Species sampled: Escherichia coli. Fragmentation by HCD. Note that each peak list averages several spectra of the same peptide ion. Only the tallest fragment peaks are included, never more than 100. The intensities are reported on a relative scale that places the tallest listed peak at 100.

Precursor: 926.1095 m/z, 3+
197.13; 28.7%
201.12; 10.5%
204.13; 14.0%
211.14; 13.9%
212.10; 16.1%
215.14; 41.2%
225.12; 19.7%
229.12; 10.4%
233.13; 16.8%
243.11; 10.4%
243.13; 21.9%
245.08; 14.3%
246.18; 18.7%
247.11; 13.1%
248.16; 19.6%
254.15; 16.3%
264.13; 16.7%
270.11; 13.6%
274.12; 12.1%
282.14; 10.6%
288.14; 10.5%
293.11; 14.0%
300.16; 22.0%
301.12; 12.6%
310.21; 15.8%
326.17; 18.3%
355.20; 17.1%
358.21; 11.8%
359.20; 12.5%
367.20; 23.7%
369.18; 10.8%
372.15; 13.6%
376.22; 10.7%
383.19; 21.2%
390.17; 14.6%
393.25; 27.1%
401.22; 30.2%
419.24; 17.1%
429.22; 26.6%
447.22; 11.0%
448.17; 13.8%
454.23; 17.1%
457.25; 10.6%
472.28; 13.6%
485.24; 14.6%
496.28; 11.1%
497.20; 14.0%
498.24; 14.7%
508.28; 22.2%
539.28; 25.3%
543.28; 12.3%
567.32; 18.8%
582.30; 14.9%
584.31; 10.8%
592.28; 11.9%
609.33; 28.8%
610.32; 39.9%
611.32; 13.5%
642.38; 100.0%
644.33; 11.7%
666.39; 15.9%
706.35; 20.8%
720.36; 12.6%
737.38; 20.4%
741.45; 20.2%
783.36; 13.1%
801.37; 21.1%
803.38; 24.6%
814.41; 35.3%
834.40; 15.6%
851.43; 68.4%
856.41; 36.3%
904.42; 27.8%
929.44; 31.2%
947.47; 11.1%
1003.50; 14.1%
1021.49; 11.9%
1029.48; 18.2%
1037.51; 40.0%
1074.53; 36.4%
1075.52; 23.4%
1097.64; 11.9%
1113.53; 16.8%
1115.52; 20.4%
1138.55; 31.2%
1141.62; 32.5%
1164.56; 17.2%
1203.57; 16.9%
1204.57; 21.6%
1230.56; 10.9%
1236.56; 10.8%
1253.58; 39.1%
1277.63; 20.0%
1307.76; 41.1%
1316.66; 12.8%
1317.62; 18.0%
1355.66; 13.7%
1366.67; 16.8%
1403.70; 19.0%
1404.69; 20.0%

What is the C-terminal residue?
Lysine, K.

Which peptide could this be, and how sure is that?
EIGFYPVGTGPYELDTWNQTDFVK
Confidence: near certain, 99%
Competing matches: none in contention

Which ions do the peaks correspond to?
197.13 [y3^2] | 215.14 [a2] | 225.12 [b2-H2O] | 243.13 [b2] | 246.18 [y2] | 254.15 [int PVG] | 282.14 [b3-H2O] | 300.16 [b3] | 355.20 [int PVGT] | 372.15 [int PYE-H2O] | 376.22 [y3-NH3] | 390.17 [int PYE] | 393.25 [y3] | 419.24 [a4] | 429.22 [b4-H2O] | 447.22 [b4] | 508.28 [y4] | 592.28 [b5-H2O] | 609.33 [y5] | 720.36 [y6-NH3] | 737.38 [y6] | 834.40 [y7-NH3] | 851.43 [y7] | 1003.50 [b10-H2O] | 1021.49 [b10] | 1037.51 [y8] | 1138.55 [y9] | 1236.56 [y10-NH3] | 1253.58 [y10] | 1366.67 [y11]

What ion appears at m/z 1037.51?
That peak, m/z 1037.51, is y8: the last 8 residues (WNQTDFVK), charge 1+.

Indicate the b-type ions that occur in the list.
b2, b3, b4 and b10.

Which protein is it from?
Glutathione-binding protein GsiB (gsiB, P75797), residues 177 to 200.